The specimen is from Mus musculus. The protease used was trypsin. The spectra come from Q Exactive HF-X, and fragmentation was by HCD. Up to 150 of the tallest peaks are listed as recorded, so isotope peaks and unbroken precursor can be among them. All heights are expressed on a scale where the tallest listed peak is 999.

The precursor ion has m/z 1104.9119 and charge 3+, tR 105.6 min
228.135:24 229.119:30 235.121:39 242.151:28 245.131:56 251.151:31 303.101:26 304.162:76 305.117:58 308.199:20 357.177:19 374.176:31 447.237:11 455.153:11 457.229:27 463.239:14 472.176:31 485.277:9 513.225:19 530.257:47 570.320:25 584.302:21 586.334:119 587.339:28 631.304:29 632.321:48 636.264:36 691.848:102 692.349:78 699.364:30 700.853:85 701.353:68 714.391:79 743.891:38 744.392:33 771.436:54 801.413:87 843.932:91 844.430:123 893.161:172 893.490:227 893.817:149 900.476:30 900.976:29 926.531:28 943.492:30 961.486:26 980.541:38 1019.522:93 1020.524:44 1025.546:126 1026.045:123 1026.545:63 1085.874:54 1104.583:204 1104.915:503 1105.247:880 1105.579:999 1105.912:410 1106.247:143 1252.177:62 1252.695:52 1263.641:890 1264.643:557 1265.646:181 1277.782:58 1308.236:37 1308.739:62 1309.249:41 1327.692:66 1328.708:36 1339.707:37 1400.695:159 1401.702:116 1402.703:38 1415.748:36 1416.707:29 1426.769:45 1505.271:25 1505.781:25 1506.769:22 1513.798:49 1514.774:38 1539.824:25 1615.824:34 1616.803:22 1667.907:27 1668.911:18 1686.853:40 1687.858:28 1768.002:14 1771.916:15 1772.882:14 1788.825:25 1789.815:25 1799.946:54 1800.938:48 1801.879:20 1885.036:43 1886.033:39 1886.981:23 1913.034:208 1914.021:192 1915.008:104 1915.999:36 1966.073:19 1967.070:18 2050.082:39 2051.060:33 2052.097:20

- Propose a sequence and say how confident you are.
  {"MLEFDPAQRITLAEALLHPFFAGLTPEER": 0.99}

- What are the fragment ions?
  [(304.16, "y2"), (530.26, "y4"), (631.30, "y5"), (801.41, "y7"), (1019.52, "y9"), (1263.64, "y11"), (632.32, "y11^2"), (1400.70, "y12"), (700.85, "y12^2"), (1513.80, "y13"), (245.13, "b2"), (374.18, "b3"), (636.26, "b5"), (1415.75, "b12"), (743.89, "b13^2"), (1615.82, "b14"), (1686.85, "b15"), (843.93, "b15^2"), (1799.95, "b16"), (900.48, "b16^2"), (1913.03, "b17"), (2050.08, "b18"), (1025.55, "b18^2"), (1505.27, "b27^2"), (513.23, "y4-NH3"), (691.85, "y12-H2O^2"), (699.36, "b12-H2O^2"), (1885.04, "a17"), (1104.92, "parent^3"), (235.12, "int. HP"), (242.15, "int. AGL"), (251.15, "int. LH"), (463.24, "int. PFFA"), (692.35, "y12-H2O^2+i"), (701.35, "y12^2+i"), (744.39, "b13^2+i"), (844.43, "b15^2+i"), (900.98, "b16^2+i"), (1020.52, "y9+i"), (1026.05, "b18^2+i"), (1026.55, "b18^2+2i"), (1105.25, "parent^3+i"), (1105.58, "parent^3+2i"), (1105.91, "parent^3+3i"), (1264.64, "y11+i"), (1265.65, "y11+2i"), (1401.70, "y12+i"), (1402.70, "y12+2i"), (1505.78, "b27^2+i"), (1687.86, "b15+i"), (1800.94, "b16+i"), (1886.03, "a17+i"), (1914.02, "b17+i")]

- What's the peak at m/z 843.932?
  The signal at m/z 843.932 corresponds to b15^2, namely the first 15 residues (MLEFDPAQRITLAEA), charge 2+.

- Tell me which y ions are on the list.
  y2, y4, y5, y7, y9, y11, y12 and y13.

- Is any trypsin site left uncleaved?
  The missed-cleavage count is 1, with no cut after R9.

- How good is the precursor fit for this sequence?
  With a calculated m/z of 1104.9077, the error comes to +3.8 ppm.